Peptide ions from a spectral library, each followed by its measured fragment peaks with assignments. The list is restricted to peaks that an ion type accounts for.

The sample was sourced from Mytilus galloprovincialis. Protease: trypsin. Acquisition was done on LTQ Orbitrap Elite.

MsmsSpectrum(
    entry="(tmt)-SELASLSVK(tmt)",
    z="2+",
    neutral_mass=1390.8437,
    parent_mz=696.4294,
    peak_mz=np.array([230.170, 289.206, 317.202, 376.275, 418.249, 446.243, 475.343, 531.332, 559.327, 562.375, 602.369, 630.364, 689.403, 699.385, 717.396, 762.493, 802.482, 812.466, 830.478, 833.523, 917.511, 946.608, 1016.577, 1075.653, 1391.851]),
    int=np.array([100, 7, 14, 34, 16, 41, 9, 11, 36, 20, 5, 34, 6, 6, 45, 26, 10, 12, 20, 13, 29, 10, 13, 6, 15]),
    annotation=["tag ion", "a1", "b1", "y1", "a2", "b2", "y2", "a3", "b3", "y3", "a4", "b4", "a5", "b5-H2O", "b5", "y5", "a6", "b6-H2O", "b6", "y6", "b7", "y7", "b8", "y8", "parent"]
)
Confidence: almost certain